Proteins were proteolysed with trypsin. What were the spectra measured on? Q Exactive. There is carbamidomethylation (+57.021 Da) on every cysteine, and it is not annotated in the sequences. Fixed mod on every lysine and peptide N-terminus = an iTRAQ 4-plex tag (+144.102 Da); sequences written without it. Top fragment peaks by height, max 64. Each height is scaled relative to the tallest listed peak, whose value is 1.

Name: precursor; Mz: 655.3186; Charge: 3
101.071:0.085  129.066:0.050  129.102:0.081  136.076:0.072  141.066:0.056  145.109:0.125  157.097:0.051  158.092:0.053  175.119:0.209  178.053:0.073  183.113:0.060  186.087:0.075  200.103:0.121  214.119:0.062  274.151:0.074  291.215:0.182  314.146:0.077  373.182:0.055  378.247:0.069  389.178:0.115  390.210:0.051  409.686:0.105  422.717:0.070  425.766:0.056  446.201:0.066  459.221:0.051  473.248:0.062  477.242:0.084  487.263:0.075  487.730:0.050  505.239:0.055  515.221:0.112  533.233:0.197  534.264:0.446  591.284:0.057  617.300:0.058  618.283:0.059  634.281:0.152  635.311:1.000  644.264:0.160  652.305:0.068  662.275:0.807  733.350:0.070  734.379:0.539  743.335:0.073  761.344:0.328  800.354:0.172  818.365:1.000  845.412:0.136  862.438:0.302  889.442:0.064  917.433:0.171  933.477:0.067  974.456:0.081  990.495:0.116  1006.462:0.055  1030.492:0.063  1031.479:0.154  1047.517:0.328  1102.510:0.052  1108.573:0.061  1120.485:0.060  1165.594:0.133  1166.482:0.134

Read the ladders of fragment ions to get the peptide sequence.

The 3+ precursor ion, m/z 655.3186, has neutral mass 1962.934 Da.

The y ions, taken from the C-terminus, build up from water plus a proton (19.018):
y1 175.119: +156.101 = R
y3 390.210: +215.091 = tentatively N + T, or Q + S, order unknown
y4 477.242: +87.032 = S
y5 534.264: +57.022 = G
y6 635.311: +101.047 = T
y7 734.379: +99.068 = V
y8 862.438: +128.059 = Q
y9 933.477: +71.039 = A
y10 990.495: +57.018 = G
y11 1047.517: +57.022 = G
Whole peptide (MH+) minus the last y ion: 916.42 = an open gap

The b-ion series, read from the N-terminus, with a start of 1.007 (one proton):
b1 274.151: +273.144 = E with the terminal +144.10
b2 389.178: +115.027 = D
b3 446.201: +57.023 = G
b4 533.233: +87.032 = S
b5 662.275: +129.042 = E
b6 761.344: +99.069 = V
b7 818.365: +57.021 = G
b8 917.433: +99.068 = V
b9 974.456: +57.023 = G
b10 1031.479: +57.023 = G
b11 1102.510: +71.031 = A

Sequence with mass gaps: EDGSEVGVGGAQVTGS[215.091 Da]R.

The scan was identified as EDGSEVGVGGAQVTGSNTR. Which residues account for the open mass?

NT accounts for the 215.091 gap (calc. 215.091).
Total: 1962.936 Da calculated, 1962.934 Da from the precursor.

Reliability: firm
Peak labels:
imm. Q 101.071
GA internal 129.066
VG-CO internal 129.102
cleaved tag 145.109
VG internal 157.097
y1-NH3+ 158.092
y1+ 175.119
GGA internal 186.087
AQ internal 200.103
GVG internal 214.119
b1+ 274.151
GGAQ internal 314.146
y3-NH3+ 373.182
b2+ 389.178
y3+ 390.210
y8-H2O++ 422.717
b3+ 446.201
y4+ 477.242
a4+ 505.239
b4-H2O+ 515.221
b4+ 533.233
y5+ 534.264
y6-H2O+ 617.300
y6-NH3+ 618.283
a5+ 634.281
y6+ 635.311
b5-H2O+ 644.264
b5+ 662.275
a6+ 733.350
y7+ 734.379
b6-H2O+ 743.335
b6+ 761.344
b7-H2O+ 800.354
b7+ 818.365
y8-NH3+ 845.412
y8+ 862.438
a8+ 889.442
b8+ 917.433
y9+ 933.477
b9+ 974.456
y10+ 990.495
y11-NH3+ 1030.492
b10+ 1031.479
y11+ 1047.517
b11+ 1102.510